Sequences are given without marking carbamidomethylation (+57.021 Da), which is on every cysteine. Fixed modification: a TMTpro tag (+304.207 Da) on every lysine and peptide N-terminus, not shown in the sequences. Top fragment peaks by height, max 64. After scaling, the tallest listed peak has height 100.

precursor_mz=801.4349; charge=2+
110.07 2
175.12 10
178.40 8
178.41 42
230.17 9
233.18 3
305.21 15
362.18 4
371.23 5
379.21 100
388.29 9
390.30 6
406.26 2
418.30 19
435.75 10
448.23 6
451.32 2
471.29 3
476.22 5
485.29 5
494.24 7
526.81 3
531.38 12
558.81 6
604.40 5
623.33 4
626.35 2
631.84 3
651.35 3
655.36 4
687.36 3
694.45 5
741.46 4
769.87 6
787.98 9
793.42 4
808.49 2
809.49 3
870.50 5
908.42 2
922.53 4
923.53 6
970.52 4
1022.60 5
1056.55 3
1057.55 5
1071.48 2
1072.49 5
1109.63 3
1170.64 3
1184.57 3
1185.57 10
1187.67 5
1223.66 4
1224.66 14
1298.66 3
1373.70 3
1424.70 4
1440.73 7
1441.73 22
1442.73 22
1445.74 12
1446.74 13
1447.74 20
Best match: LLYNNVSN[+0.9840]FGR
Estimated probability: 0.99
Modified residues: deamidation on N8; Formula: C66[13C]7H113N17[15N]2O21; Theoretical neutral mass: 1600.8534 Da; Bond coverage: 8 of 10; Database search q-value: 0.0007
Marked peaks: 175.12 -> y1; 305.21 -> tag ion; 362.18 -> y3-NH3; 379.21 -> y3; 390.30 -> a1; 418.30 -> b1; 476.22 -> y4-H2O; 494.24 -> y4; 531.38 -> b2; 694.45 -> b3; 808.49 -> b4; 908.42 -> y8; 922.53 -> b5; 1071.48 -> y9; 1184.57 -> y10; 1223.66 -> b8

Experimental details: Sample source (organism): Homo sapiens. Digestion was done with trypsin. Setup: Orbitrap Fusion Lumos, HCD.